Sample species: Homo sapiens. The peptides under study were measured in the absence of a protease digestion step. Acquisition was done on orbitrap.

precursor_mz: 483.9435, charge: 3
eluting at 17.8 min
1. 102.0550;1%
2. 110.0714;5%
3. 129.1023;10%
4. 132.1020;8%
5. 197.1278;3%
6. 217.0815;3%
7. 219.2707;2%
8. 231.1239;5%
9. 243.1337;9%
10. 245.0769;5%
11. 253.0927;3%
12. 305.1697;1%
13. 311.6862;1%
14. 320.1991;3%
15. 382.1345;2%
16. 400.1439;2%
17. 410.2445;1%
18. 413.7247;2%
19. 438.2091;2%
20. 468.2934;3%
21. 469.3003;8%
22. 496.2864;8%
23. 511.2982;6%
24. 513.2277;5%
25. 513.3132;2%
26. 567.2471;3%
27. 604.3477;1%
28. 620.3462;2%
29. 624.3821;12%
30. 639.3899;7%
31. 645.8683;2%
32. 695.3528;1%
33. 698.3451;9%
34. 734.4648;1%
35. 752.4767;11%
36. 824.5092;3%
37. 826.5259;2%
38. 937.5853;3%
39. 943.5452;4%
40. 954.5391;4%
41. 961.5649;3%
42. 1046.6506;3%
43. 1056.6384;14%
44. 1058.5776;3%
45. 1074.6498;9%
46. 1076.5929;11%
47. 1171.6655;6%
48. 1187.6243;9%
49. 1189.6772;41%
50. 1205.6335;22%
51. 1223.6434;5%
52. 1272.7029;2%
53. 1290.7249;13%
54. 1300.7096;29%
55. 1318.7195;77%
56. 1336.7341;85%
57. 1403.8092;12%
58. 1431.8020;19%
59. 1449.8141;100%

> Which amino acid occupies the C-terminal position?
Leucine or isoleucine, L/I.

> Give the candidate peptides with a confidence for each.
LPREKKGKHDEL - very strong, 99%

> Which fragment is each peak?
y1 +L (132.10); y4 +HDE (513.23); y6 +GK (698.35); y7^2 +K (413.72); y8 +K (954.54); y10^2 +RE (620.35); y11 +P (1336.73); b4 (496.29); b5 +K (624.38); b6 +K (752.48); b8 +GK (937.59); b8^2 (469.30); b9 +H (1074.65); b10 +D (1189.68); b11 +E (1318.72); y2-H2O (243.13); b6-H2O (734.46); b9-H2O (1056.64); b10-H2O (1171.67); b11-H2O (1300.71); a4 (468.29); a9 (1046.65); a11 (1290.72); prec (1449.81); internal-DE-CO (217.08); internal-DE (245.08); internal-HD (253.09); internal-HDE (382.13); internal-GKHD (438.21); internal-PREK (511.30); internal-PREKK (639.39); imm. E (102.06); imm. H (110.07)